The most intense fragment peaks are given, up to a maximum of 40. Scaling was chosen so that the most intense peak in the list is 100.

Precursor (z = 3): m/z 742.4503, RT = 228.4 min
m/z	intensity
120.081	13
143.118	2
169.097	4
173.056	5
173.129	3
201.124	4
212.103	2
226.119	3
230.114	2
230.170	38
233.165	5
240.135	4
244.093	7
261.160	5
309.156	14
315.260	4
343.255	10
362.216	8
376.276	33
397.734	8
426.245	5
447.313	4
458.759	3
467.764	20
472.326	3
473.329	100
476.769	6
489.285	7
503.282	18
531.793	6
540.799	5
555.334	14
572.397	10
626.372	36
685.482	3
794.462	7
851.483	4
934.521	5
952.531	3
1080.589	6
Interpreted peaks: 376.276 y1 +K(tmt) | 473.329 y2 +P | 572.397 y3 +V | 685.482 y4 +L | 343.255 b1 +(tmt)-L | 555.334 b3 +PD | 626.372 b4 +A | 794.462 b6 +PA | 851.483 b7 +G | 952.531 b8 +T | 1080.589 b10 +AG | 934.521 b8-H2O | 315.260 a1 | 169.097 AP internal | 173.129 IS-CO internal | 201.124 IS internal | 212.103 AGT-H2O internal | 226.119 PAG internal | 230.114 AGT internal | 233.165 LF-CO internal | 240.135 APA internal | 261.160 LF internal | 120.081 F immonium | 230.170 intact tag
Rank 1: (tmt)-LPDAPAGTAGISLFLVPK(tmt), probability 0.99
PTMs: a TMT 6/10/11-plex tag on the N-terminus and a TMT 6/10/11-plex tag on K18; Molecular formula: C99[13C]8H175N21[15N]2O27; Mass error: +2.4 ppm; Intensity explained: 72%; Backbone bonds with an ion: 11 of 17; Measured neutral mass: 2224.329 Da; Residues whose order the peaks leave open: P2-D3, P5-A6, A9-G10, I11-F14

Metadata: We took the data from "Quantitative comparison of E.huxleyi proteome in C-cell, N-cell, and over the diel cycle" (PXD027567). Sample species: Emiliania huxleyi. Proteolytic enzyme: trypsin. Measured on Q Exactive HF (HCD).